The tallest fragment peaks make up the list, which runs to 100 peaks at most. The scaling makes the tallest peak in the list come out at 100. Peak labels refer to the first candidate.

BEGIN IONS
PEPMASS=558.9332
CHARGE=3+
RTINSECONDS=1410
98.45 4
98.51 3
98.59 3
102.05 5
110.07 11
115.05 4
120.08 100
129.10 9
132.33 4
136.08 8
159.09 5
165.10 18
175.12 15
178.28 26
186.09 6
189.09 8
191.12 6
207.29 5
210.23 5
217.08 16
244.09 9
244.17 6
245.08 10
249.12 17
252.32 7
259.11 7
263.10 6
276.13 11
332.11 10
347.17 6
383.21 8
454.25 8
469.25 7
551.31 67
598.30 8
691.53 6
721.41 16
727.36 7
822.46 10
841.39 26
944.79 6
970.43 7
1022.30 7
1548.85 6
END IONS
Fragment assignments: 102.05 immonium E, 110.07 immonium H, 120.08 immonium F, 175.12 y1, 189.09 int(DT-CO), 217.08 int(DT), 245.08 int(DE), 259.11 b2-NH3, 263.10 int(FD), 276.13 b2, 347.17 b3, 383.21 y3, 454.25 y4, 469.25 y9++, 551.31 y5, 721.41 y7, 822.46 y8
Proposed peptide: FQAFDEDTGLPAHAR, 99%
Modifications: none
Elemental formula: C74H107N21O24
Monoisotopic mass: 1673.7798 Da
Precursor mass error: -1.2 ppm
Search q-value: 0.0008
Protein: Desmoglein-2 (DSG2, Q14126)
Protein positions: 413-427
Species: Homo sapiens
Cleavage: one end was not made by the enzyme
Residues the ladder does not order: F1-Q2, F4-E6, G9-L10, H13-A14

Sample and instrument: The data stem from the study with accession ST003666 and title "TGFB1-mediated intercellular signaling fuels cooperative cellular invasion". Biological source: Homo sapiens. Recorded for this sample: material: conditioned medium; strain: follower subpopulation. Peptides were produced with trypsin as the protease. The peptide ions were fragmented by HCD; the mass spectrometer was Thermo Orbitrap Fusion Lumos Tribrid.